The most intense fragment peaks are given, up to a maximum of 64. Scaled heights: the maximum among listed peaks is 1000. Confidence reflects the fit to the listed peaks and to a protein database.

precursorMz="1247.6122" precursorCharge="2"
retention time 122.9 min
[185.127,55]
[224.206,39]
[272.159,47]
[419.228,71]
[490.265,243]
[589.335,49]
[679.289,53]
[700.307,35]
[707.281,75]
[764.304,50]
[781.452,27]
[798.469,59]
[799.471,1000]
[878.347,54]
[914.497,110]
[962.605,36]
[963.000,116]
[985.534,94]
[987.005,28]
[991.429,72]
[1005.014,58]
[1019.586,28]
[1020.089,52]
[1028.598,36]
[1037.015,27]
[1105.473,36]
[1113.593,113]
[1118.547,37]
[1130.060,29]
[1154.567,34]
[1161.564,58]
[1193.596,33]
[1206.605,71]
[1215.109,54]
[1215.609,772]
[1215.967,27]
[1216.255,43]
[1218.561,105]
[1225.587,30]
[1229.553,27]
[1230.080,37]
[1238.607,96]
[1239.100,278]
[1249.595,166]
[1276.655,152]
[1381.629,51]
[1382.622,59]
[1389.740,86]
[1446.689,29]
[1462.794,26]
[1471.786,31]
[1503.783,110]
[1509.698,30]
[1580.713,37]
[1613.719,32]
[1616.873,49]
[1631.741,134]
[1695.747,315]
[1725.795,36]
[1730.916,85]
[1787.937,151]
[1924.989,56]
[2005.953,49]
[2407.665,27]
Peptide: TASYM[+15.9949]HGNLNLYQADPLVAFSR[+10.0083]
Confidence: 0.99
Mods: oxidation on M5 and a heavy SILAC label on R22; Elemental formula: C104[13C]6H166N26[15N]4O34S; Theoretical neutral mass: 2493.1986 Da; Bonds covered: 17 of 21; Protein's organism: Drosophila melanogaster; Precursor neutral mass: 2493.210 Da; Residues the ladder does not order: T1-A2, S3-M5, P16-L17
Fragment matches: {"y1": 185.127, "y2": 272.159, "y3": 419.228, "y4": 490.265, "y5": 589.335, "a6": 679.289, "b7-CH4SO": 700.307, "b6": 707.281, "b7": 764.304, "y7": 799.471, "b8": 878.347, "y8": 914.497, "y17++": 963.000, "y9": 985.534, "b9": 991.429, "b10": 1105.473, "y10": 1113.593, "b11-CH4SO": 1154.567, "y20++": 1161.564, "p-CH4SO++": 1215.609, "b11": 1218.561, "p-H2O++": 1238.607, "p-NH3++": 1239.100, "y11": 1276.655, "b12": 1381.629, "b12 iso1": 1382.622, "y12": 1389.740, "y13": 1503.783, "b14": 1580.713, "y14": 1616.873, "b15-CH4SO": 1631.741, "b15": 1695.747, "y15": 1730.916, "y16": 1787.937, "y17": 1924.989}

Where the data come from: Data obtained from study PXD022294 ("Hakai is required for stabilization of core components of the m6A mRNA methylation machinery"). The sample analysed here came from Drosophila melanogaster. Sample details: strain: S2R+; material: cells; silac mix: Hakai knockdown (heavy) vs lacZ control knockdown (light), forward. The protease here was trypsin. Instrument = Q Exactive Plus; fragmentation = HCD.